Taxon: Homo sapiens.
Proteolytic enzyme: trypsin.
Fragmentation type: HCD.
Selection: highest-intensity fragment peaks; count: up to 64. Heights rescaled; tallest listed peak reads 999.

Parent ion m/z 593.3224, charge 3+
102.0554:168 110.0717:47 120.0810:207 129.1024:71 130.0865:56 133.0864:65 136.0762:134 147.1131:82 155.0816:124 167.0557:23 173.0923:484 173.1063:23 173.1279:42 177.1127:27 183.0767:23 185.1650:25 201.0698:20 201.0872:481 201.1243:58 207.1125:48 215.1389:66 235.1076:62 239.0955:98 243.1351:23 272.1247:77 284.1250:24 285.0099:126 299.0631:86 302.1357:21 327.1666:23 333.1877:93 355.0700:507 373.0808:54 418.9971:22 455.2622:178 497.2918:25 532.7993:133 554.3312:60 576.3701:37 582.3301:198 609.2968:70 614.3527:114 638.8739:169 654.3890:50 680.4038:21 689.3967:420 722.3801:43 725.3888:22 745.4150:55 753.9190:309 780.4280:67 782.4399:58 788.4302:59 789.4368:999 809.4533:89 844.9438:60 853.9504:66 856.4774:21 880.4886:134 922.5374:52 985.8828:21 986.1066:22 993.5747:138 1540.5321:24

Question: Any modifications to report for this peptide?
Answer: Nope.

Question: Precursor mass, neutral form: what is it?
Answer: M = (m/z − 1.00728) × 3 = 1776.945 Da.

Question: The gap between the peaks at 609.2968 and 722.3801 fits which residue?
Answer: The peaks are 113.0833 apart, matching leucine or isoleucine (L/I) with residue mass 113.0841.

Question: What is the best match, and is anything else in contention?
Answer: AEAETLVSRVLFEGTR
Estimated confidence: 0.99

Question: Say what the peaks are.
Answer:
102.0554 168 imm(E)
110.0717 47 unknown
120.0810 207 imm(F)
129.1024 71 unknown
130.0865 56 unknown
133.0864 65 unknown
136.0762 134 unknown
147.1131 82 unknown
155.0816 124 unknown
167.0557 23 unknown
173.0923 484 a2+
173.1063 23 unknown
173.1279 42 unknown
177.1127 27 unknown
183.0767 23 b2-H2O+
185.1650 25 unknown
201.0698 20 unknown
201.0872 481 b2+
201.1243 58 unknown
207.1125 48 unknown
215.1389 66 int TL
235.1076 62 unknown
239.0955 98 unknown
243.1351 23 unknown
272.1247 77 b3+
284.1250 24 int AET-H2O
285.0099 126 unknown
299.0631 86 unknown
302.1357 21 int AET
327.1666 23 unknown
333.1877 93 y3+
355.0700 507 unknown
373.0808 54 unknown
418.9971 22 unknown
455.2622 178 unknown
497.2918 25 unknown
532.7993 133 y9++
554.3312 60 unknown
576.3701 37 unknown
582.3301 198 y10++
609.2968 70 y5+
614.3527 114 unknown
638.8739 169 y11++
654.3890 50 unknown
680.4038 21 unknown
689.3967 420 y12++
722.3801 43 y6+
725.3888 22 unknown
745.4150 55 unknown
753.9190 309 y13++
780.4280 67 y14-H2O++
782.4399 58 unknown
788.4302 59 unknown
789.4368 999 y14++
809.4533 89 unknown
844.9438 60 unknown
853.9504 66 y15++
856.4774 21 unknown
880.4886 134 unknown
922.5374 52 unknown
985.8828 21 unknown
986.1066 22 unknown
993.5747 138 unknown
1540.5321 24 unknown

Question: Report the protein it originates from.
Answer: Choline dehydrogenase, mitochondrial (CHDH, Q8NE62), residues 256 to 271.

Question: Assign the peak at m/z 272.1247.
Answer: The signal at m/z 272.1247 is annotated b3+: the first 3 residues (AEA), charge 1+.

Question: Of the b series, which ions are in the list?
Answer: b2 and b3.

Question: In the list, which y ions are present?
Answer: y3, y5, y6, y9, y10, y11, y12, y13, y14 and y15.